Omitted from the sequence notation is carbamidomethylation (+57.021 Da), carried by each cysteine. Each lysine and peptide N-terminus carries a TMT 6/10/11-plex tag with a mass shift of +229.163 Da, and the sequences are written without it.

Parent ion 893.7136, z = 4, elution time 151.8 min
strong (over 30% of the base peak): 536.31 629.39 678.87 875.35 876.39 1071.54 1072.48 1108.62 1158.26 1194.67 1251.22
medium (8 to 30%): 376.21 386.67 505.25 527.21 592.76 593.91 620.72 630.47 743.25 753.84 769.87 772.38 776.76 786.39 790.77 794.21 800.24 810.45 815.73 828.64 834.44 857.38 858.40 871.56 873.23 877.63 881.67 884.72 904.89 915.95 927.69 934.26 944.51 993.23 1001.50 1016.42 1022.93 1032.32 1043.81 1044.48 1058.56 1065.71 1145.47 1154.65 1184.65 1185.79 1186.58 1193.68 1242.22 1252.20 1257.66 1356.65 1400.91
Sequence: VLSSTINNQAVETDEGIEEEIPDSPGIEK (0.99)
Mods: only the fixed ones
Molecular formula: C147[13C]8H253N35[15N]2O58
Mass error: +1.6 ppm
Share of listed intensity explained: 58%
Cleavages seen: 13 of 28
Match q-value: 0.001
Taxon: Homo sapiens
Precursor neutral mass: 3570.825 Da
Residues the ladder does not order: V1-N8, T13-E15, G16-I17, P22-S24, P25-I27
Fragment annotation: {"y1": 376.21, "y5(2+)": 386.67, "y2": 505.25, "y8(2+)": 536.31, "y9(2+)": 592.76, "b10(2+)": 629.39, "b11(2+)": 678.87, "y5": 772.38, "y12(2+)": 786.39, "y14(2+)": 871.56, "b15(2+)": 915.95, "b7 or b16(2+)": 944.51, "y17(2+)": 1044.48, "b8": 1058.56, "b18(2+)": 1065.71, "y8": 1071.54, "y8+i": 1072.48, "y18(2+)": 1108.62, "y19(2+)": 1158.26, "y9": 1184.65, "y20(2+)": 1193.68, "b20(2+)": 1194.67, "b21-H2O(2+)": 1242.22, "b21(2+)": 1251.22, "b10 or y21(2+)": 1257.66, "b11": 1356.65, "b24(2+)": 1400.91}

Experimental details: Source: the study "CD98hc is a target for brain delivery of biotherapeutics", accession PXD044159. Species: Homo sapiens. Proteins were digested with trypsin. Recorded with CID fragmentation (instrument: Orbitrap Fusion). Fragments were measured at unit resolution, so match them within 0.5 m/z.